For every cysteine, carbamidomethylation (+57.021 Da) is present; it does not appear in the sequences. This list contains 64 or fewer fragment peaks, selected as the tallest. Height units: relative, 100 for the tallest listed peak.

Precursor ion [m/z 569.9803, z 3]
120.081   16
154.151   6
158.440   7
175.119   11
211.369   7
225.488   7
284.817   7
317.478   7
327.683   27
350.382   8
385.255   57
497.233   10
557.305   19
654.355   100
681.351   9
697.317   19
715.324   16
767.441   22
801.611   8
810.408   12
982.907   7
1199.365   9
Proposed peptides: {"QGEIAESILLPGDPLR": "90%"}
PTMs: none
Error: -0.7 ppm
Matched intensity: 72%
Cleavages seen: 6 of 15
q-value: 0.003
Measured neutral mass: 1706.919 Da
Residues the ladder does not order: Q1-S7, G12-D13, P14-L15
Peaks accounted for:
y1 175.12
y6^2 327.68
y3 385.26
y5 557.31
y6 654.36
b7-H2O 697.32
b7 715.32
y7 767.44
b8-H2O 810.41

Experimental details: Proteins were digested with trypsin. Measured on Q Exactive HF (HCD).